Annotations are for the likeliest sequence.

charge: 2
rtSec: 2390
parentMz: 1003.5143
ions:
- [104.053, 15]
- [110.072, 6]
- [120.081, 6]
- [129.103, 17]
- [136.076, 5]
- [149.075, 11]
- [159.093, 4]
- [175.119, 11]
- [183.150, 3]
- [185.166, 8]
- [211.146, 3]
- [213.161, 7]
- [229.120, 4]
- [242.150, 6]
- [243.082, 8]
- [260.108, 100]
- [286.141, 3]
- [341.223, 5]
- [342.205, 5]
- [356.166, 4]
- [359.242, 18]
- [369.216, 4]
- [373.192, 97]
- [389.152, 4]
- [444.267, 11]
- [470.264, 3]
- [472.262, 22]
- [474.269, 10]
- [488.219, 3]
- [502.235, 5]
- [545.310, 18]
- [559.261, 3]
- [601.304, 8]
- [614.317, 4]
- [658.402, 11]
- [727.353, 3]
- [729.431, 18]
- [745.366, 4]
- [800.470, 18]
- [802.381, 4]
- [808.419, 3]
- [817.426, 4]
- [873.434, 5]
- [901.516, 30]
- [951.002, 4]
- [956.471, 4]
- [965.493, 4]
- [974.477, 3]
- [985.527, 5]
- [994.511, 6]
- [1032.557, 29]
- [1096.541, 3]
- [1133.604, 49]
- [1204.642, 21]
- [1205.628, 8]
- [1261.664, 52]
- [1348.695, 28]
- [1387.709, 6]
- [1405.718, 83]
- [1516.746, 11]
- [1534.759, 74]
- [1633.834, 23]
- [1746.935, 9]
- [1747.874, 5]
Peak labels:
ion	m/z
y1 +R	175.119
y3 +AI	359.242
y4 +D	474.269
y5 +A	545.310
y7 +AL	729.431
y8 +A	800.470
y9 +T	901.516
y10 +M	1032.557
y11 +T	1133.604
y12 +A	1204.642
y13 +G	1261.664
y14 +S	1348.695
y15 +G	1405.718
y16 +E	1534.759
y17 +V	1633.834
y17²⁺	817.426
b2 +MQ	260.108
b3 +L	373.192
b4 +V	472.262
b5 +E	601.304
b7 +GS	745.366
b8 +G	802.381
y15-H2O	1387.709
y16-H2O	1516.746
y17-H2O²⁺	808.419
b2-NH3	243.082
b3-NH3	356.166
b7-H2O	727.353
a4	444.267
precursor-H2O²⁺	994.511
int LV-CO	185.166
int LV	213.161
int VE	229.120
int QL	242.150
int VEG	286.141
int QLV	341.223
int LVE	342.205
int QLVE	470.264
imm(M)	104.053
Candidate sequences:
- MQLVEGSGATMTAALADAIR	99%
Matched intensity: 85%; From protein: Glycine/betaine/L-proline ABC transporter, periplasmic-binding protein (DVU_2297, Q729Q3); Residues: 164-183; Neutral mass: 2005.014 Da; Order not shown by the fragments: M1-Q2, A14-L15, A18-I19

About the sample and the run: Species in the dataset: Nitratidesulfovibrio vulgaris str. Hildenborough and Methanococcus maripaludis S2. Recorded for this sample: material: whole cells; medium: CCMA medium, anaerobic, 37 °C; time: stationary phase. Digestion of the proteins employed trypsin. Spectra were recorded on Orbitrap Exploris 480 using HCD fragmentation.